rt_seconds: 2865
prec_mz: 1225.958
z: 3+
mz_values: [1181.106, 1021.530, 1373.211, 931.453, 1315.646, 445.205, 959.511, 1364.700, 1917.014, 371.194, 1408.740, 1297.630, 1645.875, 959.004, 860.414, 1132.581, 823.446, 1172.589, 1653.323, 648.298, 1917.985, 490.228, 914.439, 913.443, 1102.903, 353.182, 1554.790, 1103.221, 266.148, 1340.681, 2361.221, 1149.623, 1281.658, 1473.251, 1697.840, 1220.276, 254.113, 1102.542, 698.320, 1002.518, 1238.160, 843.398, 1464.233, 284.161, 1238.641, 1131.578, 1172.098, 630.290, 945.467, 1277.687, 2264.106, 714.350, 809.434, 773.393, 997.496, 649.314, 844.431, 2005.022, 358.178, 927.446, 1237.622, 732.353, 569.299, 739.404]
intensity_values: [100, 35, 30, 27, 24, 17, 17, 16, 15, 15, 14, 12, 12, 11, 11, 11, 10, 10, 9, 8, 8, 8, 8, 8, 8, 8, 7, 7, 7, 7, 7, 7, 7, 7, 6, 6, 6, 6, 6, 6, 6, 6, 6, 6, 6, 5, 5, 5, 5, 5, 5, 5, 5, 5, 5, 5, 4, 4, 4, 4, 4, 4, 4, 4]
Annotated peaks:
y9	1021.530
y10	1149.623
y12	1277.687
y13	1364.700
y14^2+	739.404
y16	1645.875
y16^2+	823.446
y19	1917.014
y19^2+	959.004
y20^2+	1002.518
y22^2+	1132.581
y23	2361.221
y23^2+	1181.106
y27^2+	1373.211
y28^2+	1408.740
y32^2+	1653.323
y33^3+	1131.578
b3	284.161
b4	371.194
b6	569.299
b7	732.353
b8	860.414
b9	931.453
b13	1315.646
y23-H2O^2+	1172.098
y23-NH3^2+	1172.589
y29-NH3^2+	1464.233
b3-H2O	266.148
b4-H2O	353.182
b7-H2O	714.350
b8-NH3	843.398
b9-H2O	913.443
b9-NH3	914.439
b13-H2O	1297.630
prec-NH3^3+	1220.276
internal-PPY	358.178
internal-PPYS	445.205
internal-PTYQ	490.228
y19^2+ M+1	959.511
Potential peptides:
1. SPVSPTYQAPSSLPPYSPSSPALSGAKPYGTQNTIK (confidence 90%)
Molecular formula: C165H255N41O54 | Monoisotopic mass: 3674.8468 Da | Explained intensity: 78% | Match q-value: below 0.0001 | Protein: PDZ and LIM domain protein Zasp-like isoform X1 (LOC103515160, A0A3Q0J5P4) | Position in protein: 115-150 | Species: Diaphorina citri | Neutral mass: 3674.852 Da

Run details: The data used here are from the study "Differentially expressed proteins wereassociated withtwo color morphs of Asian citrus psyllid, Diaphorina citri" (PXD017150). The sample under study is from Diaphorina citri. The proteins underwent trypsin digestion. Acquisition was done on Q Exactive.